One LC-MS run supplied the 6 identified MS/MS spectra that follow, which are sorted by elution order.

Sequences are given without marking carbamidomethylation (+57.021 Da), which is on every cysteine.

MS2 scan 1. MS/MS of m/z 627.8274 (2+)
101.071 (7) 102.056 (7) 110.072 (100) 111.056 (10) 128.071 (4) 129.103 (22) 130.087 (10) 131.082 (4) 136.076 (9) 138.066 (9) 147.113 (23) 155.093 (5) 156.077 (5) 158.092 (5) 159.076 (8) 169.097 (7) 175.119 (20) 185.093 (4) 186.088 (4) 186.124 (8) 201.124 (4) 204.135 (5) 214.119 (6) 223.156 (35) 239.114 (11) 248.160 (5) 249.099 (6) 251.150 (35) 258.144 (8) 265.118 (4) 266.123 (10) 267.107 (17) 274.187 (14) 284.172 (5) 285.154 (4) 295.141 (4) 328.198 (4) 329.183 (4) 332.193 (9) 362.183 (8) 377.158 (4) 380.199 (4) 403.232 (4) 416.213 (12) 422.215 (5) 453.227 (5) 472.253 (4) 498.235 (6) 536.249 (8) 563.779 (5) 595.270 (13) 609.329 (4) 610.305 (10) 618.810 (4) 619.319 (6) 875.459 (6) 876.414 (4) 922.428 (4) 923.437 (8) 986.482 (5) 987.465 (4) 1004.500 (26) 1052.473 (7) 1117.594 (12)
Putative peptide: HLENDETRLK
Match confidence: confident
Modified residues: none
Matched intensity: 48%
Bonds covered: 5 of 9
Neutral mass: 1253.640 Da
Explained peaks:
101.071 (7)(n/a) 102.056 (7)(imm. E) 110.072 (100)(imm. H) 111.056 (10)(n/a) 128.071 (4)(n/a) 129.103 (22)(y(1)-H2O) 130.087 (10)(y(1)-NH3) 131.082 (4)(n/a) 136.076 (9)(n/a) 138.066 (9)(n/a) 147.113 (23)(y(1)) 155.093 (5)(n/a) 156.077 (5)(n/a) 158.092 (5)(n/a) 159.076 (8)(n/a) 169.097 (7)(n/a) 175.119 (20)(n/a) 185.093 (4)(n/a) 186.088 (4)(n/a) 186.124 (8)(n/a) 201.124 (4)(n/a) 204.135 (5)(n/a) 214.119 (6)(n/a) 223.156 (35)(a(2)) 239.114 (11)(n/a) 248.160 (5)(n/a) 249.099 (6)(n/a) 251.150 (35)(b(2)) 258.144 (8)(n/a) 265.118 (4)(n/a) 266.123 (10)(n/a) 267.107 (17)(n/a) 274.187 (14)(n/a) 284.172 (5)(n/a) 285.154 (4)(n/a) 295.141 (4)(n/a) 328.198 (4)(n/a) 329.183 (4)(n/a) 332.193 (9)(n/a) 362.183 (8)(b(3)-H2O) 377.158 (4)(n/a) 380.199 (4)(b(3)) 403.232 (4)(n/a) 416.213 (12)(n/a) 422.215 (5)(n/a) 453.227 (5)(n/a) 472.253 (4)(n/a) 498.235 (6)(b(8) 2+) 536.249 (8)(n/a) 563.779 (5)(n/a) 595.270 (13)(n/a) 609.329 (4)(n/a) 610.305 (10)(n/a) 618.810 (4)(n/a) 619.319 (6)(p-NH3 2+) 875.459 (6)(y(7)) 876.414 (4)(n/a) 922.428 (4)(n/a) 923.437 (8)(n/a) 986.482 (5)(y(8)-H2O) 987.465 (4)(y(8)-NH3) 1004.500 (26)(y(8)) 1052.473 (7)(n/a) 1117.594 (12)(y(9))

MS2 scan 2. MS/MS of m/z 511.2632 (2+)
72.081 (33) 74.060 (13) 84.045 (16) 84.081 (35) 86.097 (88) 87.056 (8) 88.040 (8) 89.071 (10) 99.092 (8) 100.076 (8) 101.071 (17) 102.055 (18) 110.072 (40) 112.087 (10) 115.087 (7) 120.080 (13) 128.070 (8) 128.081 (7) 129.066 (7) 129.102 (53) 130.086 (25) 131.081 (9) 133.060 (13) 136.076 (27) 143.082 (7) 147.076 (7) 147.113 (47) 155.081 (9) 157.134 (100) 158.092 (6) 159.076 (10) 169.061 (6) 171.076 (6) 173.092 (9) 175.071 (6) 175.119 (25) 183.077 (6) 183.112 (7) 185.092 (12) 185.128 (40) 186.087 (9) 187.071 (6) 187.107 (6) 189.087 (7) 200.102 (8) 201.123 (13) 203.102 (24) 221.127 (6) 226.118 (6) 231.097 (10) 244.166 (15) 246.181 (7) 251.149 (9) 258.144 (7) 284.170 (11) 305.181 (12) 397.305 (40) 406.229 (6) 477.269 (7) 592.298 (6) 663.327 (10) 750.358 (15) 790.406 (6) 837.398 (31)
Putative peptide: ALSSADATSAK
Match confidence: confident
Modified residues: none
Matched intensity: 49%
Bonds covered: 8 of 10
Neutral mass: 1020.512 Da
Explained peaks:
72.081 (33)(n/a) 74.060 (13)(imm. T) 84.045 (16)(n/a) 84.081 (35)(imm. K-NH3) 86.097 (88)(imm. L/I) 87.056 (8)(n/a) 88.040 (8)(imm. D) 89.071 (10)(n/a) 99.092 (8)(n/a) 100.076 (8)(n/a) 101.071 (17)(n/a) 102.055 (18)(n/a) 110.072 (40)(n/a) 112.087 (10)(n/a) 115.087 (7)(n/a) 120.080 (13)(n/a) 128.070 (8)(n/a) 128.081 (7)(n/a) 129.066 (7)(n/a) 129.102 (53)(y(1)-H2O) 130.086 (25)(y(1)-NH3) 131.081 (9)(n/a) 133.060 (13)(n/a) 136.076 (27)(n/a) 143.082 (7)(n/a) 147.076 (7)(n/a) 147.113 (47)(y(1)) 155.081 (9)(n/a) 157.134 (100)(a(2)) 158.092 (6)(n/a) 159.076 (10)(n/a) 169.061 (6)(n/a) 171.076 (6)(n/a) 173.092 (9)(n/a) 175.071 (6)(n/a) 175.119 (25)(n/a) 183.077 (6)(n/a) 183.112 (7)(n/a) 185.092 (12)(n/a) 185.128 (40)(b(2)) 186.087 (9)(n/a) 187.071 (6)(n/a) 187.107 (6)(n/a) 189.087 (7)(n/a) 200.102 (8)(n/a) 201.123 (13)(y(2)-NH3) 203.102 (24)(n/a) 221.127 (6)(n/a) 226.118 (6)(n/a) 231.097 (10)(n/a) 244.166 (15)(a(3)) 246.181 (7)(n/a) 251.149 (9)(n/a) 258.144 (7)(n/a) 284.170 (11)(n/a) 305.181 (12)(y(3)) 397.305 (40)(n/a) 406.229 (6)(y(4)) 477.269 (7)(y(5)) 592.298 (6)(y(6)) 663.327 (10)(y(7)) 750.358 (15)(y(8)) 790.406 (6)(n/a) 837.398 (31)(y(9))

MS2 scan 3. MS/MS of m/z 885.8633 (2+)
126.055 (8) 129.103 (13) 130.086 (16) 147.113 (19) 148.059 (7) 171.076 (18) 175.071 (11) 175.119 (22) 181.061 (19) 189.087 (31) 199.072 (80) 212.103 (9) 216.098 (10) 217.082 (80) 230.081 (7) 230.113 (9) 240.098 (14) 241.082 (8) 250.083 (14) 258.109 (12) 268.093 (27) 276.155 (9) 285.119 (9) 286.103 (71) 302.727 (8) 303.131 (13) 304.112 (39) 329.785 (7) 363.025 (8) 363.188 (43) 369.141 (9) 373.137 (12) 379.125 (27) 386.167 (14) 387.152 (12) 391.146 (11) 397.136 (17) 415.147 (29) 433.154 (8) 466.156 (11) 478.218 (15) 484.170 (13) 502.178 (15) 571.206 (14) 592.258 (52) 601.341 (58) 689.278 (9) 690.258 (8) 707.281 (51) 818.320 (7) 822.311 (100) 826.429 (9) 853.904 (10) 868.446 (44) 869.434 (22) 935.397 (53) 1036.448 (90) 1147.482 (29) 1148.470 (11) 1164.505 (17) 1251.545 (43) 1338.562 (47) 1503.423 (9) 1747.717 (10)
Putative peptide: ESSESSQTIDDNDSEK
Match confidence: confident
Modified residues: none
Matched intensity: 68%
Bonds covered: 14 of 15
Neutral mass: 1769.712 Da
Explained peaks:
126.055 (8)(n/a) 129.103 (13)(y(1)-H2O) 130.086 (16)(y(1)-NH3) 147.113 (19)(y(1)) 148.059 (7)(n/a) 171.076 (18)(n/a) 175.071 (11)(int. SS) 175.119 (22)(n/a) 181.061 (19)(n/a) 189.087 (31)(a(2)) 199.072 (80)(b(2)-H2O) 212.103 (9)(int. QT-H2O) 216.098 (10)(int. SQ) 217.082 (80)(b(2)) 230.081 (7)(n/a) 230.113 (9)(int. QT) 240.098 (14)(n/a) 241.082 (8)(n/a) 250.083 (14)(n/a) 258.109 (12)(n/a) 268.093 (27)(n/a) 276.155 (9)(y(2)) 285.119 (9)(int. SSQ-H2O) 286.103 (71)(b(3)-H2O) 302.727 (8)(n/a) 303.131 (13)(int. SSQ) 304.112 (39)(b(3)) 329.785 (7)(n/a) 363.025 (8)(n/a) 363.188 (43)(y(3)) 369.141 (9)(n/a) 373.137 (12)(n/a) 379.125 (27)(n/a) 386.167 (14)(n/a) 387.152 (12)(n/a) 391.146 (11)(int. SSES) 397.136 (17)(n/a) 415.147 (29)(b(4)-H2O) 433.154 (8)(b(4)) 466.156 (11)(n/a) 478.218 (15)(y(4)) 484.170 (13)(n/a) 502.178 (15)(b(5)-H2O) 571.206 (14)(n/a) 592.258 (52)(y(5)) 601.341 (58)(n/a) 689.278 (9)(y(6)-H2O) 690.258 (8)(y(6)-NH3) 707.281 (51)(y(6)) 818.320 (7)(b(8)-H2O) 822.311 (100)(y(7)) 826.429 (9)(n/a) 853.904 (10)(n/a) 868.446 (44)(n/a) 869.434 (22)(n/a) 935.397 (53)(y(8)) 1036.448 (90)(y(9)) 1147.482 (29)(y(10)-NH3) 1148.470 (11)(n/a) 1164.505 (17)(y(10)) 1251.545 (43)(y(11)) 1338.562 (47)(y(12)) 1503.423 (9)(n/a) 1747.717 (10)(n/a)

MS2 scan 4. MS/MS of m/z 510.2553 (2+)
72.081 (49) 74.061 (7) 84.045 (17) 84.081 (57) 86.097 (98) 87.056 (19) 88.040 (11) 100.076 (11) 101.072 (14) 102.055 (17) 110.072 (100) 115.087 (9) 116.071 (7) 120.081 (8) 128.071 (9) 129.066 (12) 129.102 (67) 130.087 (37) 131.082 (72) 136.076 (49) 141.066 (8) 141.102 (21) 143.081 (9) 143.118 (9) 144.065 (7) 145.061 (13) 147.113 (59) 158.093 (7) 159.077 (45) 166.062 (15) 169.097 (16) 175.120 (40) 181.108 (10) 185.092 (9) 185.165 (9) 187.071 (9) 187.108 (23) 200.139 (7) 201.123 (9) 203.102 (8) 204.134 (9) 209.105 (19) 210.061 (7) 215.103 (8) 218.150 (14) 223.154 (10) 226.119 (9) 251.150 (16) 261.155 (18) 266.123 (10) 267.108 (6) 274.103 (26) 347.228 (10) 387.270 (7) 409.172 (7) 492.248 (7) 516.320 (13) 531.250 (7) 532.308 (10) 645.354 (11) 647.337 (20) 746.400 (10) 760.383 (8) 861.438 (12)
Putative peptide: SADVDGQSIK
Match confidence: confident
Modified residues: none
Matched intensity: 49%
Bonds covered: 6 of 9
Neutral mass: 1018.496 Da
Explained peaks:
72.081 (49)(imm. V) 74.061 (7)(n/a) 84.045 (17)(imm. Q-NH3) 84.081 (57)(imm. K-NH3) 86.097 (98)(imm. L/I) 87.056 (19)(n/a) 88.040 (11)(imm. D) 100.076 (11)(n/a) 101.072 (14)(imm. Q) 102.055 (17)(n/a) 110.072 (100)(n/a) 115.087 (9)(n/a) 116.071 (7)(n/a) 120.081 (8)(n/a) 128.071 (9)(n/a) 129.066 (12)(n/a) 129.102 (67)(y(1)-H2O) 130.087 (37)(y(1)-NH3) 131.082 (72)(a(2)) 136.076 (49)(n/a) 141.066 (8)(b(2)-H2O) 141.102 (21)(n/a) 143.081 (9)(n/a) 143.118 (9)(n/a) 144.065 (7)(n/a) 145.061 (13)(n/a) 147.113 (59)(y(1)) 158.093 (7)(n/a) 159.077 (45)(b(2)) 166.062 (15)(n/a) 169.097 (16)(n/a) 175.120 (40)(n/a) 181.108 (10)(n/a) 185.092 (9)(n/a) 185.165 (9)(n/a) 187.071 (9)(n/a) 187.108 (23)(n/a) 200.139 (7)(n/a) 201.123 (9)(n/a) 203.102 (8)(n/a) 204.134 (9)(n/a) 209.105 (19)(n/a) 210.061 (7)(n/a) 215.103 (8)(n/a) 218.150 (14)(n/a) 223.154 (10)(n/a) 226.119 (9)(n/a) 251.150 (16)(n/a) 261.155 (18)(n/a) 266.123 (10)(n/a) 267.108 (6)(n/a) 274.103 (26)(b(3)) 347.228 (10)(y(3)) 387.270 (7)(n/a) 409.172 (7)(n/a) 492.248 (7)(n/a) 516.320 (13)(n/a) 531.250 (7)(n/a) 532.308 (10)(y(5)) 645.354 (11)(n/a) 647.337 (20)(y(6)) 746.400 (10)(y(7)) 760.383 (8)(n/a) 861.438 (12)(y(8))

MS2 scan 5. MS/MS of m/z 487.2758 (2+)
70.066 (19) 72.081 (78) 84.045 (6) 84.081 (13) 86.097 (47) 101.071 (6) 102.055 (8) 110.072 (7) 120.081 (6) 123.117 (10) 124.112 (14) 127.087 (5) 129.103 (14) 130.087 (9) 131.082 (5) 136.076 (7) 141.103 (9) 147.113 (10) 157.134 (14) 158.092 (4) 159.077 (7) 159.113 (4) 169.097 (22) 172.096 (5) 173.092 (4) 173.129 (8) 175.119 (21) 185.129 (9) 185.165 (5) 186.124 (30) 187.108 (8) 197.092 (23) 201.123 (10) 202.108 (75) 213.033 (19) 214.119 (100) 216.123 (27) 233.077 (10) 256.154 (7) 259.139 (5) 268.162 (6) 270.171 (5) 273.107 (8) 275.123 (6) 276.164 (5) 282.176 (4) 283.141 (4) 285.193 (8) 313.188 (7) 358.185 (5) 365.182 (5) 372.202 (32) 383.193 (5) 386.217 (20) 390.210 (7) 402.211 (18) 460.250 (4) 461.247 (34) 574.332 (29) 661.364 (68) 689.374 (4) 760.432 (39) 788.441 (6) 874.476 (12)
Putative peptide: VNVSIANTR
Match confidence: confident
Modified residues: none
Matched intensity: 61%
Bonds covered: 8 of 8
Neutral mass: 972.537 Da
Explained peaks:
70.066 (19)(n/a) 72.081 (78)(imm. V) 84.045 (6)(n/a) 84.081 (13)(n/a) 86.097 (47)(imm. L/I) 101.071 (6)(n/a) 102.055 (8)(n/a) 110.072 (7)(n/a) 120.081 (6)(n/a) 123.117 (10)(n/a) 124.112 (14)(n/a) 127.087 (5)(n/a) 129.103 (14)(n/a) 130.087 (9)(n/a) 131.082 (5)(n/a) 136.076 (7)(n/a) 141.103 (9)(n/a) 147.113 (10)(n/a) 157.134 (14)(int. IA-CO) 158.092 (4)(y(1)-NH3) 159.077 (7)(n/a) 159.113 (4)(int. VS-CO) 169.097 (22)(int. VS-H2O) 172.096 (5)(n/a) 173.092 (4)(n/a) 173.129 (8)(int. SI-CO) 175.119 (21)(y(1)) 185.129 (9)(int. IA) 185.165 (5)(n/a) 186.124 (30)(a(2)) 187.108 (8)(int. VS) 197.092 (23)(b(2)-NH3) 201.123 (10)(int. SI) 202.108 (75)(n/a) 213.033 (19)(n/a) 214.119 (100)(b(2)) 216.123 (27)(n/a) 233.077 (10)(n/a) 256.154 (7)(n/a) 259.139 (5)(y(2)-NH3) 268.162 (6)(n/a) 270.171 (5)(n/a) 273.107 (8)(n/a) 275.123 (6)(n/a) 276.164 (5)(y(2)) 282.176 (4)(n/a) 283.141 (4)(n/a) 285.193 (8)(a(3)) 313.188 (7)(b(3)) 358.185 (5)(n/a) 365.182 (5)(n/a) 372.202 (32)(y(3)-H2O) 383.193 (5)(b(4)-NH3) 386.217 (20)(n/a) 390.210 (7)(y(3)) 402.211 (18)(n/a) 460.250 (4)(n/a) 461.247 (34)(y(4)) 574.332 (29)(y(5)) 661.364 (68)(y(6)) 689.374 (4)(n/a) 760.432 (39)(y(7)) 788.441 (6)(n/a) 874.476 (12)(y(8))

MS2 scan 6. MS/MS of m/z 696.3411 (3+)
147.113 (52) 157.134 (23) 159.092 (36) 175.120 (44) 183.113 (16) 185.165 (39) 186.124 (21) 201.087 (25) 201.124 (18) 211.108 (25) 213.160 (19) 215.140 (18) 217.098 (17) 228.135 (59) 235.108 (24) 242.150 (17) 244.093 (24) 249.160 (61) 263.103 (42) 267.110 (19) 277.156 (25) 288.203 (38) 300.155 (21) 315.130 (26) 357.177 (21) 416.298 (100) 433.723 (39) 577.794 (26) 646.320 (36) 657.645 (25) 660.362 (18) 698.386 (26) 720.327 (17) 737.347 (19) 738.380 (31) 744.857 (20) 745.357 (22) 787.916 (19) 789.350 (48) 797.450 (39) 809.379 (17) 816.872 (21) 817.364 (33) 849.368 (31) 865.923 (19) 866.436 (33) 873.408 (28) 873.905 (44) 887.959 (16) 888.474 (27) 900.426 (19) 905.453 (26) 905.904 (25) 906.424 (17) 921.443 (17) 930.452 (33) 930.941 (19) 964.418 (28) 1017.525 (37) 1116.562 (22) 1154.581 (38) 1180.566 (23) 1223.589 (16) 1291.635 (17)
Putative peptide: VQELEHQLEDARFETDK
Match confidence: fairly confident
Modified residues: none
Matched intensity: 19%
Bonds covered: 7 of 16
Neutral mass: 2086.001 Da
Explained peaks:
147.113 (52)(y(1)) 157.134 (23)(n/a) 159.092 (36)(n/a) 175.120 (44)(n/a) 183.113 (16)(n/a) 185.165 (39)(n/a) 186.124 (21)(n/a) 201.087 (25)(n/a) 201.124 (18)(n/a) 211.108 (25)(b(2)-NH3) 213.160 (19)(n/a) 215.140 (18)(n/a) 217.098 (17)(n/a) 228.135 (59)(b(2)) 235.108 (24)(n/a) 242.150 (17)(n/a) 244.093 (24)(n/a) 249.160 (61)(n/a) 263.103 (42)(n/a) 267.110 (19)(n/a) 277.156 (25)(n/a) 288.203 (38)(n/a) 300.155 (21)(n/a) 315.130 (26)(n/a) 357.177 (21)(b(3)) 416.298 (100)(n/a) 433.723 (39)(y(7) 2+) 577.794 (26)(n/a) 646.320 (36)(n/a) 657.645 (25)(n/a) 660.362 (18)(n/a) 698.386 (26)(n/a) 720.327 (17)(n/a) 737.347 (19)(n/a) 738.380 (31)(n/a) 744.857 (20)(y(12) 2+) 745.357 (22)(y(12) 2+ isotope) 787.916 (19)(n/a) 789.350 (48)(n/a) 797.450 (39)(n/a) 809.379 (17)(y(13) 2+) 816.872 (21)(n/a) 817.364 (33)(n/a) 849.368 (31)(n/a) 865.923 (19)(y(14) 2+) 866.436 (33)(y(7)) 873.408 (28)(n/a) 873.905 (44)(n/a) 887.959 (16)(n/a) 888.474 (27)(n/a) 900.426 (19)(n/a) 905.453 (26)(n/a) 905.904 (25)(n/a) 906.424 (17)(n/a) 921.443 (17)(y(15)-H2O 2+) 930.452 (33)(n/a) 930.941 (19)(n/a) 964.418 (28)(n/a) 1017.525 (37)(n/a) 1116.562 (22)(n/a) 1154.581 (38)(n/a) 1180.566 (23)(n/a) 1223.589 (16)(y(10)) 1291.635 (17)(n/a)

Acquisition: Species listed for the study: Caenorhabditis elegans and Homo sapiens. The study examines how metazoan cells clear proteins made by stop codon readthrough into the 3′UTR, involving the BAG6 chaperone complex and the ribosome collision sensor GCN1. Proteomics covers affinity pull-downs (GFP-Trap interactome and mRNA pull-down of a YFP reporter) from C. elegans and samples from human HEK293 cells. Digested with trypsin. Fragmentation: HCD; instrument: Q Exactive HF.